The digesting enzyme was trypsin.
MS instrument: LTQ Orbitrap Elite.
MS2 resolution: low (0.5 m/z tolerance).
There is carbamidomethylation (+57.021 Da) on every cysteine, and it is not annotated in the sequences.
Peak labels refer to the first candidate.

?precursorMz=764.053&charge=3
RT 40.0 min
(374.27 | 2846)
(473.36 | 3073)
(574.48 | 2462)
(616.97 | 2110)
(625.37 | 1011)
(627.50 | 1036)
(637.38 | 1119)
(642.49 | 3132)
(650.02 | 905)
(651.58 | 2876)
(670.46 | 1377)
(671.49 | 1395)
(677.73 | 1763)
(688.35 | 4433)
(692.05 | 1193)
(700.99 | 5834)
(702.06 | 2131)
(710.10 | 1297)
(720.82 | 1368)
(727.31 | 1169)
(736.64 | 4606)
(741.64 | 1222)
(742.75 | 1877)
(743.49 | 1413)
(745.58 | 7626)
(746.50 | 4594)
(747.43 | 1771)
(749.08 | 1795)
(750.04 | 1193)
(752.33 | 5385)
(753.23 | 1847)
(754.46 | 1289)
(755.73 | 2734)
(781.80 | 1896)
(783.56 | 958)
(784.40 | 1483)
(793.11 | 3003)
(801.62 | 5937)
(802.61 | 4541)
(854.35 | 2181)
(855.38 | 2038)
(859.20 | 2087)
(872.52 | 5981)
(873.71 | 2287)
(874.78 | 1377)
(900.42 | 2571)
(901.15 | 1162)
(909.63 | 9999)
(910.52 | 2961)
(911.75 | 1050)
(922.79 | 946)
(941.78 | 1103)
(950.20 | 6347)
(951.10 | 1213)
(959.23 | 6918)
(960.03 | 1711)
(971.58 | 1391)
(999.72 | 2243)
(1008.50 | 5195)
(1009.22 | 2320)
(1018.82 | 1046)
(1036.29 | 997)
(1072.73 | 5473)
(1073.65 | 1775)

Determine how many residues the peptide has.
22 residues.

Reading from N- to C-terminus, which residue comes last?
That is lysine (K).

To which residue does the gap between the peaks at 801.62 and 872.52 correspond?
Delta = 70.90; match: alanine (A) (residue mass 71.04).

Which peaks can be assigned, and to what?
374.27	y3 +VQK
473.36	y4 +V
574.48	y5 +T
688.35	y6 +N
801.62	y7 +L
872.52	y8 +A
971.58	y9 +V
616.97	b12²⁺
710.10	b14²⁺ +SV
745.58	b15²⁺ +A
859.20	b17²⁺ +LN
909.63	b18²⁺ +T
959.23	b19²⁺ +V
1008.50	b20²⁺ +V
1072.73	b21²⁺ +Q
670.46	y6-H2O
783.56	y7-H2O
700.99	b14-H2O²⁺
793.11	b16-H2O²⁺
950.20	b19-H2O²⁺
873.71	y8 isotope

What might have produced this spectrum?
RGGFYTYGADGSSVALNTVVQK 0.99

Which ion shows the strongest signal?
m/z 909.63: b18²⁺, the first 18 residues (RGGFYTYGADGSSVALNT), charge 2+.

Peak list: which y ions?
y3, y4, y5, y6, y7, y8 and y9.